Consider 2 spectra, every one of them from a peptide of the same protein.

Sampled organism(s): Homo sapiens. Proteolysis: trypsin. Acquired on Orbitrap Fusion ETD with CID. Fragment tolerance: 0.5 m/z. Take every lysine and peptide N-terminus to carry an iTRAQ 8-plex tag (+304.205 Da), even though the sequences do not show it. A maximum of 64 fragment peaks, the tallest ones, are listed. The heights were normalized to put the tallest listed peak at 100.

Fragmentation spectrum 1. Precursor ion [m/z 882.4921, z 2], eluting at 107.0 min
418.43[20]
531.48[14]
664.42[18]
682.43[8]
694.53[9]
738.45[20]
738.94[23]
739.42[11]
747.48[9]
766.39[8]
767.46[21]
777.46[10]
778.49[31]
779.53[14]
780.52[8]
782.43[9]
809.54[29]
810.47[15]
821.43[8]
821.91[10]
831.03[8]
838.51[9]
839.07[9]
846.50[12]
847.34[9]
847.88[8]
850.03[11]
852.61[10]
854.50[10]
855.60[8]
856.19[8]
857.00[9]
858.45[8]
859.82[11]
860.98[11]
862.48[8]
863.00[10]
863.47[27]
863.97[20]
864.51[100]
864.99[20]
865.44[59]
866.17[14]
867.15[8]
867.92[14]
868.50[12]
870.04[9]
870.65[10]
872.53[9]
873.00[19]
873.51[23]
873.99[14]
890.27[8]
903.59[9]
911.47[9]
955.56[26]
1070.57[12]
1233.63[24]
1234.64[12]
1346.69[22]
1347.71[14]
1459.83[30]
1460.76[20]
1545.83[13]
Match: LIYDSWSSGK
Confidence: 99%
Runners-up: none in contention
Peak assignments: b1 = 418.43 | b2 = 531.48 | y4-H2O = 664.42 | y4 = 682.43 | b3 = 694.53 | b4 = 809.54 | b4+i = 810.47 | y5 = 868.50 | prec-H2O^2 = 873.51 | y6 = 955.56 | y7 = 1070.57 | y8 = 1233.63 | y8+i = 1234.64 | y9 = 1346.69 | y9+i = 1347.71

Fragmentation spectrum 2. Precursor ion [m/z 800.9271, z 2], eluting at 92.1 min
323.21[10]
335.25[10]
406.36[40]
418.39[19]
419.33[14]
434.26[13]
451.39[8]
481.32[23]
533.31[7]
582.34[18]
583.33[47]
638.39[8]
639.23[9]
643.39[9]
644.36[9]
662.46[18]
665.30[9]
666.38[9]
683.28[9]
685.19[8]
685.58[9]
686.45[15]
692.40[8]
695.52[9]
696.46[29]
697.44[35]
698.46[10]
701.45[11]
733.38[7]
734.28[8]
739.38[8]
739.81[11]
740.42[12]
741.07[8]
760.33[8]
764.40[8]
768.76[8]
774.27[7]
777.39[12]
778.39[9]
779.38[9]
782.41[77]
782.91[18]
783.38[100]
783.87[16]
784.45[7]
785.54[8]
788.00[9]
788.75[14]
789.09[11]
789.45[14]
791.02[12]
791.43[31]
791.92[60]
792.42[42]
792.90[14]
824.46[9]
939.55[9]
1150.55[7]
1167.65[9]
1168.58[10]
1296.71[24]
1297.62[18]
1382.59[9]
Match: ELDDELMK
Confidence: 90%
Runners-up: none in contention
Peak assignments: a1 = 406.36 | b1 = 434.26 | y1 = 451.39 | y2 = 582.34 | b3 = 662.46 | y3 = 695.52 | b4-NH3 = 760.33 | b4 = 777.39 | prec-H2O^2 = 791.92 | y4 = 824.46 | y5 = 939.55 | y7 = 1167.65

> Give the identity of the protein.
Ketimine reductase mu-crystallin (CRYM, Q14894).

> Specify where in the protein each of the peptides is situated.
ELDDELMK (235-242), LIYDSWSSGK (305-314).

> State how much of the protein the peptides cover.
They cover 18 of 314 residues (6%).